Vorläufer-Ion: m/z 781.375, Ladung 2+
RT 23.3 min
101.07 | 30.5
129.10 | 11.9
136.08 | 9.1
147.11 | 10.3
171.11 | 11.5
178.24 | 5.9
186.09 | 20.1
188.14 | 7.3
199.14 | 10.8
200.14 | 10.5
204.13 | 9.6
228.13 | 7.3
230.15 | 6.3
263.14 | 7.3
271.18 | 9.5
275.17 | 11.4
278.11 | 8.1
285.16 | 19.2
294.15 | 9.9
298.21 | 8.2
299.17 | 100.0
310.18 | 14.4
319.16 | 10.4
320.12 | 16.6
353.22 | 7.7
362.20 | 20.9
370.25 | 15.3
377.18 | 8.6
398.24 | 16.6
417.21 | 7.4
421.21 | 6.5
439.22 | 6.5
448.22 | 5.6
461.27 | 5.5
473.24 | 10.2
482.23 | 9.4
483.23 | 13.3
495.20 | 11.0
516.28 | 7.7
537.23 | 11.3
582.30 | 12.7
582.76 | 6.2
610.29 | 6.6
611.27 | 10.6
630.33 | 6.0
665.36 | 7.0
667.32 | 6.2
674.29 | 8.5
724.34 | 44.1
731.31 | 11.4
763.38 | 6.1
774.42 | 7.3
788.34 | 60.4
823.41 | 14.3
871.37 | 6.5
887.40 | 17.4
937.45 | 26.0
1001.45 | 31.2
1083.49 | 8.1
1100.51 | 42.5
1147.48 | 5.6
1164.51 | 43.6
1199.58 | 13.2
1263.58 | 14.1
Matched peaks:
y1 147.11
y2 294.15
y4 537.23
y5 674.29
y6 731.31
y7 788.34
y8 887.40
y9 1001.45
y10 1164.51
y10^2 582.76
y11 1263.58
b2 171.11
b3 299.17
b4 398.24
b7 774.42
y1-H2O 129.10
y2-CH4SO 230.15
y4-CH4SO 473.24
y5-CH4SO 610.29
y6-CH4SO 667.32
y7-CH4SO 724.34
y8-CH4SO 823.41
y9-CH4SO 937.45
y10-CH4SO 1100.51
y10-NH3 1147.48
y11-CH4SO 1199.58
a3 271.18
a4 370.25
int(GQ) 186.09
int(QV-CO) 200.14
int(QV) 228.13
int(VY) 263.14
int(YN) 278.11
int(GQV) 285.16
int(VYN) 377.18
int(GQVY) 448.22
imm. Q 101.07
imm. Y 136.08
Sequence: IGQVYNVGGHNEM[Oxidation]K
How sure: 0.99
Runners-up: none close
Modified residues: oxidation on M13; Calculated monoisotopic mass: 1560.7355 Da; Matched intensity: 74%; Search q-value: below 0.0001; Precursor neutral mass: 1560.735 Da

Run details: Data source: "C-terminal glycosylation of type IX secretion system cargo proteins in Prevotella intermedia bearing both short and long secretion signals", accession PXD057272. Sample organism: Prevotella intermedia ATCC 25611 = DSM 20706. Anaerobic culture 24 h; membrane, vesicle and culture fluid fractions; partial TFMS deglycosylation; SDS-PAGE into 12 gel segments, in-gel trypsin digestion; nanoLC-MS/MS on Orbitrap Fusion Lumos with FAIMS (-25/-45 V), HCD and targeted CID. Conditions of this sample: strain: ATCC 25611; medium: brain-heart infusion and tryptic soy broth with hemin, vitamin K and cysteine; time: 24 h growth. For digestion, trypsin was used. Instrument for these spectra: Orbitrap Fusion Lumos.